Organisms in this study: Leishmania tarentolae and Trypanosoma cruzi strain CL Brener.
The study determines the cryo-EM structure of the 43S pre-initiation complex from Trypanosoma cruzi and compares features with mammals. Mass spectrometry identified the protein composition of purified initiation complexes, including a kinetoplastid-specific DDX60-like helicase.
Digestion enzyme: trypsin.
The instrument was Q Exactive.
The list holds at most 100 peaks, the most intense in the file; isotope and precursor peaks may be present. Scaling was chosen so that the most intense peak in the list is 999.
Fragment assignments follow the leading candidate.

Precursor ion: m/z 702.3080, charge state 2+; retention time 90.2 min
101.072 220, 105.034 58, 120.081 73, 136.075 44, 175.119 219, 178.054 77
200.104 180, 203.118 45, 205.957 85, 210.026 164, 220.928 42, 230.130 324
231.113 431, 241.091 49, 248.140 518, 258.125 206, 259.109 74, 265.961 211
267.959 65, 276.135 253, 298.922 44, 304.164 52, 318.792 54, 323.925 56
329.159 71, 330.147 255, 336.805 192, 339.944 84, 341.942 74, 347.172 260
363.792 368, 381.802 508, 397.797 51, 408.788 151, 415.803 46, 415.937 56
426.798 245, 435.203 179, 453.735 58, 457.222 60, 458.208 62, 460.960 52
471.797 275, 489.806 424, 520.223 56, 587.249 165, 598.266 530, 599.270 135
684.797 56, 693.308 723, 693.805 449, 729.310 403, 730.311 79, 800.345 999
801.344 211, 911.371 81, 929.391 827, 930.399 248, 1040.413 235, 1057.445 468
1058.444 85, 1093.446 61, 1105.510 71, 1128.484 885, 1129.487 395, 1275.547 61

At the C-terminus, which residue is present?
Arginine, i.e. R.

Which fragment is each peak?
a1 = 101.072; immonium F = 120.081; immonium Y = 136.075; y1 = 175.119; int AQ = 200.104; a2 = 248.140; b2-H2O = 258.125; b2-NH3 = 259.109; b2 = 276.135; y2 = 304.164; b3-H2O = 329.159; b3-NH3 = 330.147; b3 = 347.172; y3 = 435.203; b4-H2O = 457.222; b4-NH3 = 458.208; y8-H2O^2 = 520.223; b5-NH3 = 587.249; y4 = 598.266; y4+i = 599.270; precursor-H2O^2 = 693.308; precursor-H2O^2+i = 693.805; y5 = 729.310; y5+i = 730.311; y6 = 800.345; y6+i = 801.344; y7-H2O = 911.371; y7 = 929.391; y7+i = 930.399; y8-NH3 = 1040.413; y8 = 1057.445; y8+i = 1058.444; y9 = 1128.484; y9+i = 1129.487; y10 = 1275.547

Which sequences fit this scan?
QFAQEAMYMER
Match probability: 99%

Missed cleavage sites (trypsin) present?
None were missed.

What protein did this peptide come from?
Uncharacterized protein (Tc00.1047053507949.50, Q4DS13, Trypanosoma cruzi), residues 200 to 210; number of other genes with the same peptide: 1.

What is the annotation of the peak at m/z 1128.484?
You are looking at y9 at m/z 1128.484, which corresponds to the last 9 residues (AQEAMYMER), charge 1+.